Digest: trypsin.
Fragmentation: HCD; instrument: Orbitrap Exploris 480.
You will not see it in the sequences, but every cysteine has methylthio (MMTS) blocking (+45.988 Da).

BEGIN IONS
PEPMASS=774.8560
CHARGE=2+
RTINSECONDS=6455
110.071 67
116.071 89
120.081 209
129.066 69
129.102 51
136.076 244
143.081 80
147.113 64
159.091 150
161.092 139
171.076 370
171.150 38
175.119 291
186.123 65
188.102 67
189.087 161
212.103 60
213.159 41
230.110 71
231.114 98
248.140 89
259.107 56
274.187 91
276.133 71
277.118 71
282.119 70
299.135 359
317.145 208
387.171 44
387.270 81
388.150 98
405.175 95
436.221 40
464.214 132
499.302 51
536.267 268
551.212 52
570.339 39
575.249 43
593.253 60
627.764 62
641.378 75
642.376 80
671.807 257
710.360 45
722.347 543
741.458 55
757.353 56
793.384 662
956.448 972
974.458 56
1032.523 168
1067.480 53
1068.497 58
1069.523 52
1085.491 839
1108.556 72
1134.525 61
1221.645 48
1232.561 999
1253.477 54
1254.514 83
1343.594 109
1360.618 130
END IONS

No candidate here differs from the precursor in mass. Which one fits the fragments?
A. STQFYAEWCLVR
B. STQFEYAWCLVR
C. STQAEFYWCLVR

Candidate B. Per candidate, the matched b and y ions number 11 for A, 14 for B and 9 for C.

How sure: 99%
Interpreted peaks: 120.081 (imm. F), 136.076 (imm. Y), 159.091 (imm. W), 161.092 (a2), 171.076 (b2-H2O), 175.119 (y1), 189.087 (b2), 213.159 (internal LV), 248.140 (internal QF-CO), 259.107 (internal FE-H2O), 274.187 (y2), 276.133 (internal QF), 277.118 (internal FE), 299.135 (b3-H2O), 317.145 (b3), 387.270 (y3), 405.175 (internal QFE), 436.221 (a4), 464.214 (b4), 536.267 (y4), 575.249 (b5-H2O), 593.253 (b5), 671.807 (y10-H2O²⁺), 722.347 (y5), 793.384 (y6), 956.448 (y7), 1067.480 (y8-H2O), 1085.491 (y8), 1232.561 (y9), 1343.594 (y10-NH3), 1360.618 (y10)